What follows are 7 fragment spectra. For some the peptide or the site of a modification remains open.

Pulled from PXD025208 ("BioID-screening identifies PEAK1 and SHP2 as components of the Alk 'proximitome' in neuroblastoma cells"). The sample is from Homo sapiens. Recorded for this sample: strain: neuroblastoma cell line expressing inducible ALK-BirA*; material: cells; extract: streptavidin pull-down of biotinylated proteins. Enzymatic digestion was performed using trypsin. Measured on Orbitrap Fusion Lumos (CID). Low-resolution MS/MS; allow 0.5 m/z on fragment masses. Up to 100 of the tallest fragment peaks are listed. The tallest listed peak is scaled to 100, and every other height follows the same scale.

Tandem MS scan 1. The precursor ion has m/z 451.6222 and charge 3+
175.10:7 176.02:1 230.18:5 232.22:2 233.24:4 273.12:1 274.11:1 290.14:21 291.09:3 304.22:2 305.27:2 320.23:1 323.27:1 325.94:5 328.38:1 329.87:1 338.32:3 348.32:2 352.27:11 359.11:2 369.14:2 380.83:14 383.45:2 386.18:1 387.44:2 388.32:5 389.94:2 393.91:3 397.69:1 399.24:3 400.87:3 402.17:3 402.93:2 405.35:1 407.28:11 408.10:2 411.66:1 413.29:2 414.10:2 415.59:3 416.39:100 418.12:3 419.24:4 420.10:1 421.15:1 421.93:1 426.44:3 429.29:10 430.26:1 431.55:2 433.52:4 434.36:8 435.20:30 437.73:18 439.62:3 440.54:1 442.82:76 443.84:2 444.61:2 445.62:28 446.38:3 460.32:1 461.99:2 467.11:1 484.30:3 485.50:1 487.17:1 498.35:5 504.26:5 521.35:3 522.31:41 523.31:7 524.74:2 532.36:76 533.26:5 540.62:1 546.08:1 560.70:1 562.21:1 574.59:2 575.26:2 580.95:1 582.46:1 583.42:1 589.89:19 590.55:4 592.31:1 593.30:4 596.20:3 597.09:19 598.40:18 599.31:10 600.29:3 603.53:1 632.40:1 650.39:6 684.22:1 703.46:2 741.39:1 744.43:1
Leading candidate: K(tmtpro)AAGAGAAK(tmtpro)
Match confidence: toss-up
Other contenders: (tmtpro)-KAAGAGAAK(tmtpro), long shot
Measured neutral mass: 1351.845 Da
What each peak is, assuming the first: 352.27 = b5++, 380.83 = b6++, 407.28 = b7-H2O++, 416.39 = b7++, 434.36 = y1-NH3, 442.82 = b8-H2O++, 445.62 = precursor-H2O+++, 522.31 = y2, 523.31 = y2 13C, 593.30 = y3, 650.39 = y4, 703.46 = b5

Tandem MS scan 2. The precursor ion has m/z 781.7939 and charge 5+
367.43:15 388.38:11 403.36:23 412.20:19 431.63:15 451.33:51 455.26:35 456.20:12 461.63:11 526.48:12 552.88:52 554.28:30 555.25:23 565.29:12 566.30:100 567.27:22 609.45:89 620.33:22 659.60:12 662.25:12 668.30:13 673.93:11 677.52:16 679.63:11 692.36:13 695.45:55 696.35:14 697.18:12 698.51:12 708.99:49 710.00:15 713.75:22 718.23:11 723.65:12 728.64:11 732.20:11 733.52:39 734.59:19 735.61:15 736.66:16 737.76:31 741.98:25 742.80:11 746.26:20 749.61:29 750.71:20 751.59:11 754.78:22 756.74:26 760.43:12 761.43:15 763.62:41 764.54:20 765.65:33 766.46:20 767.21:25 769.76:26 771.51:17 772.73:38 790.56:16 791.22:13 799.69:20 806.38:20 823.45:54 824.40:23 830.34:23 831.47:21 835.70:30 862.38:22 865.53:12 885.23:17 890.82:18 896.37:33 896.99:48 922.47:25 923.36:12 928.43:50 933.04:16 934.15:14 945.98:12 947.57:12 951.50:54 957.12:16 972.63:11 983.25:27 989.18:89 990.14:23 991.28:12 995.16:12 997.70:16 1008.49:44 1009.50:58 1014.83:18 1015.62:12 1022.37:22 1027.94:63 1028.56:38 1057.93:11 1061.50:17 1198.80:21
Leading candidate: (tmtpro)-DEALEQNIQALEENHQTQEQESLVQEDK(tmtpro) via the M+1 peak
Match confidence: near certain
Explained intensity: 22%; Protein's organism: Homo sapiens; Measured neutral mass: 3903.933 Da (M+1 peak)
What each peak is: 451.33 = y1, 566.30 = y2, 567.27 = y2 13C, 620.33 = b3, 695.45 = y3, 696.35 = y3 13C, 733.52 = b4, 734.59 = b4 13C, 823.45 = y4, 824.40 = y4 13C, 862.38 = b5, 922.47 = y5, 923.36 = y5 13C, 951.50 = b14++, 1198.80 = b18++

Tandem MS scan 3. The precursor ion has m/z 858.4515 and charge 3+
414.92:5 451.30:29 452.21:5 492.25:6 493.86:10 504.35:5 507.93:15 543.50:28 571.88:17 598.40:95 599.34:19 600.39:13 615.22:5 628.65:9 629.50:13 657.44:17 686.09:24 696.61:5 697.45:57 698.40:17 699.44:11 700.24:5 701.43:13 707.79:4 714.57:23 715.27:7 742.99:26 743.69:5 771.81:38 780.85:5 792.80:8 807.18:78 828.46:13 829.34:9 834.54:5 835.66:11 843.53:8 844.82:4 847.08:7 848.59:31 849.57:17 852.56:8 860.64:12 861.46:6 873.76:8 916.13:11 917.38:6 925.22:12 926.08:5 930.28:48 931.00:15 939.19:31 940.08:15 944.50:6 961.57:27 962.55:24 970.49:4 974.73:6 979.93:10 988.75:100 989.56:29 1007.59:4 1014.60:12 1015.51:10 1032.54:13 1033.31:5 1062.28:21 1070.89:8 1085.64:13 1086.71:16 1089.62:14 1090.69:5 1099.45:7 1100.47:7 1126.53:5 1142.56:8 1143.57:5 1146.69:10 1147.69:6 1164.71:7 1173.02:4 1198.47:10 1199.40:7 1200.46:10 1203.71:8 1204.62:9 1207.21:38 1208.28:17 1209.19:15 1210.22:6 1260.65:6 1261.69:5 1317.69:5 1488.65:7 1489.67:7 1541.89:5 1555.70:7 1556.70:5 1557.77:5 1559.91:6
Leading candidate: no reliable match
Measured neutral mass: 2572.333 Da

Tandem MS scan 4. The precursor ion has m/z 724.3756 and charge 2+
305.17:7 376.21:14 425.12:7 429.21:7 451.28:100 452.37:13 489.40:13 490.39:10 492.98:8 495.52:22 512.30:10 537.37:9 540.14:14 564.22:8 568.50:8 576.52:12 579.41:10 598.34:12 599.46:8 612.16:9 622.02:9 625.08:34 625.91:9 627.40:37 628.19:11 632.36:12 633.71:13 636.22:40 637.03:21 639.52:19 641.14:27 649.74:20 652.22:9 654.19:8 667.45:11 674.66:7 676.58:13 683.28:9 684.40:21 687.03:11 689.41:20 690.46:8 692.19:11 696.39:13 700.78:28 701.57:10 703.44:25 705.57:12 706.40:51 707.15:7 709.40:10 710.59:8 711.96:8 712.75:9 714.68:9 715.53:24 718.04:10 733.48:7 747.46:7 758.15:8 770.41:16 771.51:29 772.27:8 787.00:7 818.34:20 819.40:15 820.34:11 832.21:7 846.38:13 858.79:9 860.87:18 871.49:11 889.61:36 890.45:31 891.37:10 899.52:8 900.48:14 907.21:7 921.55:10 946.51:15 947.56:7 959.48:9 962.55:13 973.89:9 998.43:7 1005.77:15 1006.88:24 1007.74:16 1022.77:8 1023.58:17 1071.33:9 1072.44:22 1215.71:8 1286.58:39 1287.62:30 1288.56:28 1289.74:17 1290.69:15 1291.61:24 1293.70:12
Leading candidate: (tmtpro)-ALSIGFETC(mmts)R via the M+1 peak
Match confidence: likely
Measured neutral mass: 1446.737 Da (M+1 peak)
What each peak is: 376.21 = b1, 425.12 = y3, 489.40 = b2, 576.52 = b3, 689.41 = b4, 690.46 = b4 13C, 758.15 = y6, 871.49 = y7, 1022.77 = b7, 1071.33 = y9

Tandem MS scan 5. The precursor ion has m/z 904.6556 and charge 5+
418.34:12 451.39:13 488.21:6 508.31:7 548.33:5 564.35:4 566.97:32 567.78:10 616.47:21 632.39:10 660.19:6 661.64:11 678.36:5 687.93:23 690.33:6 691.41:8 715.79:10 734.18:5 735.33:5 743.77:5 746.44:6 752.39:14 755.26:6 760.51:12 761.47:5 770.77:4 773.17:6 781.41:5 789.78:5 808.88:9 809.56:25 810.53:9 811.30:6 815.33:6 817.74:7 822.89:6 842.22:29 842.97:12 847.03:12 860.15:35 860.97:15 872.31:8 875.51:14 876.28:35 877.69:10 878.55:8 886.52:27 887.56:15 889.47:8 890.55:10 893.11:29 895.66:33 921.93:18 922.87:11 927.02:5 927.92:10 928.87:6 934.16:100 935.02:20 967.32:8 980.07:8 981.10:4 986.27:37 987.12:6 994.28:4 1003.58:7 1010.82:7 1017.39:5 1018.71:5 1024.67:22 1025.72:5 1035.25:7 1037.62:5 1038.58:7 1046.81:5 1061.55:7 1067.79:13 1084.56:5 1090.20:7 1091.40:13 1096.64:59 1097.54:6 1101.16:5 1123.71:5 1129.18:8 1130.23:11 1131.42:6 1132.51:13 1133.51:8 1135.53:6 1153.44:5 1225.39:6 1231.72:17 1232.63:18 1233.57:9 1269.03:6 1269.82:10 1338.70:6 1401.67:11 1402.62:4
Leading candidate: (tmtpro)-ITIQENEVSEDGVSSTVDQLSDIHIEPGTNDSQHSK(tmtpro) via the M+2 peak
Match confidence: near certain
Explained intensity: 37%; Protein's organism: Homo sapiens; Measured neutral mass: 4518.242 Da (M+2 peak)
What each peak is: 418.34 = b1, 451.39 = y1, 566.97 = b7++, 632.39 = b3, 687.93 = y10++, 752.39 = y11++, 760.51 = b4, 761.47 = b4 13C, 842.22 = y20+++, 860.15 = b13++, 877.69 = y13++, 889.47 = b5, 890.55 = y5, 934.16 = y23+++ or y14++, 986.27 = y25+++, 1003.58 = b6, 1096.64 = y28+++, 1132.51 = b7, 1133.51 = b7 13C, 1231.72 = b8

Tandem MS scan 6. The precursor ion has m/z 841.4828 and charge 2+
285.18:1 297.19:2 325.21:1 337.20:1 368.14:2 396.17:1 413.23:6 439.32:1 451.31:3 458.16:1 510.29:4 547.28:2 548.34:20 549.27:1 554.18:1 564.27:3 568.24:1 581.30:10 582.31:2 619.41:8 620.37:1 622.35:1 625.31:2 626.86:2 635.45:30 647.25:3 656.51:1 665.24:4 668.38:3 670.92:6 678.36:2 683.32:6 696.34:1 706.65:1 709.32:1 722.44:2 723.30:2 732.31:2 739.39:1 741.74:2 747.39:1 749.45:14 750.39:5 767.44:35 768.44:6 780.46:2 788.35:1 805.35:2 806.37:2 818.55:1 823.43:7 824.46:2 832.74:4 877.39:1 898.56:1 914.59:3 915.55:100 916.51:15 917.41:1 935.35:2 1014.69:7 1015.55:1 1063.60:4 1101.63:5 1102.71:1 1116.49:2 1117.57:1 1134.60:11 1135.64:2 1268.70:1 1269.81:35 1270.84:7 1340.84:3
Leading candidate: AQAAAPASVPAQAPK(tmtpro)
Match confidence: near certain
Precursor mass error: +1.6 ppm; Explained intensity: 81%; Protein's organism: Homo sapiens; Measured neutral mass: 1680.951 Da
What each peak is: 413.23 = b5, 451.31 = y1, 510.29 = b6, 548.34 = y2, 549.27 = y2 13C, 564.27 = b7-NH3, 581.30 = b7, 582.31 = b7 13C, 619.41 = y3, 620.37 = y3 13C, 635.45 = y10++, 668.38 = b8, 670.92 = y11++, 749.45 = b9-H2O, 767.44 = b9, 768.44 = b9 13C, 915.55 = y6, 916.51 = y6 13C, 935.35 = b11, 1014.69 = y7, 1015.55 = y7 13C, 1063.60 = b12, 1101.63 = y8, 1102.71 = y8 13C, 1116.49 = b13-H2O, 1134.60 = b13, 1135.64 = b13 13C, 1269.81 = y10, 1270.84 = y10 13C, 1340.84 = y11

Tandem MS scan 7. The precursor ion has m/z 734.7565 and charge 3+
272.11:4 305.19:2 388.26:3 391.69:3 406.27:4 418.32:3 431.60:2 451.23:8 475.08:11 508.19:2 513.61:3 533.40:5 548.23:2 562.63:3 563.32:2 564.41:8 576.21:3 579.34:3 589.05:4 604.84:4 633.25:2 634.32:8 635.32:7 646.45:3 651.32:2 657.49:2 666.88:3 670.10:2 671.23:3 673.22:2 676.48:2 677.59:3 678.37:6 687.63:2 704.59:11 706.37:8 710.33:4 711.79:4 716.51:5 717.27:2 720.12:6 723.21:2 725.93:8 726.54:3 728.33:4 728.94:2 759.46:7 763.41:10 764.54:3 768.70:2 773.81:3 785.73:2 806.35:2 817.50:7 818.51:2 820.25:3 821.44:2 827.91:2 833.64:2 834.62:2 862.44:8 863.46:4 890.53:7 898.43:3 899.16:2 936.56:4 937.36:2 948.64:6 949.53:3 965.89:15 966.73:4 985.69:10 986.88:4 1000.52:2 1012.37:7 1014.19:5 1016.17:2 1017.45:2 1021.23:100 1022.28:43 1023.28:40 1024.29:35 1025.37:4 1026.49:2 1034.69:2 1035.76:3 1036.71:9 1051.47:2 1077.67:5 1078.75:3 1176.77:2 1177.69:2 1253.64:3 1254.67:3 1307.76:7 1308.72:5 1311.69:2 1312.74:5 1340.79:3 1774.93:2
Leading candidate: (tmtpro)-TVEEVYVEMLK(tmtpro)PR via the M+1 peak
Match confidence: near certain
Explained intensity: 21%; Protein's organism: Homo sapiens; Measured neutral mass: 2201.248 Da (M+1 peak)
What each peak is: 272.11 = y2, 406.27 = b1, 475.08 = y5++, 589.05 = y7++, 634.32 = b3, 704.59 = y3, 720.12 = y9++, 763.41 = b4, 764.54 = b4 13C, 817.50 = y4, 818.51 = y4 13C, 862.44 = b5, 863.46 = b5 13C, 898.43 = y12++, 948.64 = y5, 949.53 = y5 13C, 965.89 = b11++, 1014.19 = b12++, 1077.67 = y6, 1078.75 = y6 13C, 1176.77 = y7, 1177.69 = y7 13C, 1253.64 = b8, 1254.67 = b8 13C